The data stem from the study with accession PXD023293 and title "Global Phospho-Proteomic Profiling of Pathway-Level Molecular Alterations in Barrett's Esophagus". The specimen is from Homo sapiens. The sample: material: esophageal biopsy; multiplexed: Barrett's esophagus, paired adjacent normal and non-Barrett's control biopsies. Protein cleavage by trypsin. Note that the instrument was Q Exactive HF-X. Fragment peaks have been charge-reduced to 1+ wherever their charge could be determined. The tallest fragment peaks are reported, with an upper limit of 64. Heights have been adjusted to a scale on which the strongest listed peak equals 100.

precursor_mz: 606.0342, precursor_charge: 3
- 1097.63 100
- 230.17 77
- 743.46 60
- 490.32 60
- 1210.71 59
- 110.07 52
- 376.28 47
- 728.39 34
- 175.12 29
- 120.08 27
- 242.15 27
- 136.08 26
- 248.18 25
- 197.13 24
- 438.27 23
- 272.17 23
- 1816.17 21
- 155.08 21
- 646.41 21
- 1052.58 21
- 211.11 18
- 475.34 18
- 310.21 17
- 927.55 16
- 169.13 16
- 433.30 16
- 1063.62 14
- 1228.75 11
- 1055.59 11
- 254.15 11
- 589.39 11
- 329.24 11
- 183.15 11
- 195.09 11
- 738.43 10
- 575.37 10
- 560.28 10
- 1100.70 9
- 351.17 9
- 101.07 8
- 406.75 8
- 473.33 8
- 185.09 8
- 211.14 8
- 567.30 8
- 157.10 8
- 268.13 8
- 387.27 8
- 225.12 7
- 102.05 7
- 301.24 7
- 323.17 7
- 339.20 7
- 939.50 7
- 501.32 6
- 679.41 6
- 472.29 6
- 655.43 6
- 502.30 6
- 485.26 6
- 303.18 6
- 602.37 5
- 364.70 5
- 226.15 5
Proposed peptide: LQPVLQPLPSPGVGGK[+229.1629]
Probability: 0.99
Monoisotopic mass: 1815.0821 Da; Explained intensity: 35%; Cleavages seen: 11 of 15; Taxon: Homo sapiens; Observed mass: 1815.081 Da; Stretches of unproven order: L1-Q2, L5-Q6, P7-L8, P9-S10
Assignments:
m/z 101.07: imm(Q)
m/z 225.12: b2-17
m/z 230.17: tag ion
m/z 242.15: b2
m/z 310.21: int(PVL)
m/z 339.20: b3
m/z 376.28: y1
m/z 406.75: y7-18(2+)
m/z 433.30: y2
m/z 438.27: b4
m/z 490.32: y3
m/z 589.39: y4
m/z 646.41: y5
m/z 679.41: b6
m/z 743.46: y6
m/z 927.55: y8